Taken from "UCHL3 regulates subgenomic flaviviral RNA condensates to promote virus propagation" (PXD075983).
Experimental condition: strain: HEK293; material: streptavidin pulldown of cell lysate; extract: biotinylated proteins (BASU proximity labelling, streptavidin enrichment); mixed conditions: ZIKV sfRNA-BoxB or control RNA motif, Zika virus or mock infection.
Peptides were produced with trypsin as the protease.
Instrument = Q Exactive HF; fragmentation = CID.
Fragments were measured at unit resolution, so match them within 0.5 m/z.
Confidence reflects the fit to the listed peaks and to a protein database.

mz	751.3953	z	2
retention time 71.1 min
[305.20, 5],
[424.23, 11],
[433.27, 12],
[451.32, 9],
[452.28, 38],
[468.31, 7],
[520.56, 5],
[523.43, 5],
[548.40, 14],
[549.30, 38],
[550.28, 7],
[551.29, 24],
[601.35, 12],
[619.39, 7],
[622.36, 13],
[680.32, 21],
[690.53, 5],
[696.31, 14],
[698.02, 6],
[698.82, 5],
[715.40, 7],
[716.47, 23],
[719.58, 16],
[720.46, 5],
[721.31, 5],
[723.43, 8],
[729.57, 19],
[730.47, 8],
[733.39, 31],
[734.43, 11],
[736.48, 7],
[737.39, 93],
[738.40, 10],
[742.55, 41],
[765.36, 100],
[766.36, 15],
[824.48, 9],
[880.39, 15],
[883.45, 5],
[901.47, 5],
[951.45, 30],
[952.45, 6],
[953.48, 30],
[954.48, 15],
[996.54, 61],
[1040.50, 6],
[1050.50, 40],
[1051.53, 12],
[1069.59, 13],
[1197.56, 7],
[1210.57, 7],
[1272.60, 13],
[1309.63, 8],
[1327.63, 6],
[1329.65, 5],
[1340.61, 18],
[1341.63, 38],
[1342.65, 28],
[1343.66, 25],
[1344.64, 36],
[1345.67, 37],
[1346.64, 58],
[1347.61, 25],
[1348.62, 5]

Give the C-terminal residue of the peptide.
Arginine (R)

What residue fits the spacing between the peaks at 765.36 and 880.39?
Spacing 115.03 -> aspartate (D), residue mass 115.03.

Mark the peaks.
* 549.30 = y5
* 765.36 = y7
* 880.39 = y8
* 951.45 = y9
* 1050.50 = y10
* 452.28 = b1
* 551.29 = b2
* 622.36 = b3
* 737.39 = b4
* 824.48 = b5
* 953.48 = b6
* 1040.50 = b7
* 1327.63 = b10
* 1210.57 = b9-H2O
* 1309.63 = b10-H2O
* 424.23 = a1
* 523.43 = a2
* 742.55 = parent-H2O 2+
* 550.28 = y5 isotope
* 738.40 = b4 isotope
* 766.36 = y7 isotope
* 952.45 = y9 isotope
* 954.48 = b6 isotope
* 1051.53 = y10 isotope

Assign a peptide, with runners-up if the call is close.
  [TMTpro]-FVADSESSTVR [99%]

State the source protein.
NHL repeat-containing protein 2 (NHLRC2, Q8NBF2), residues 427 to 437.

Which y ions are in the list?
y5, y7, y8, y9 and y10.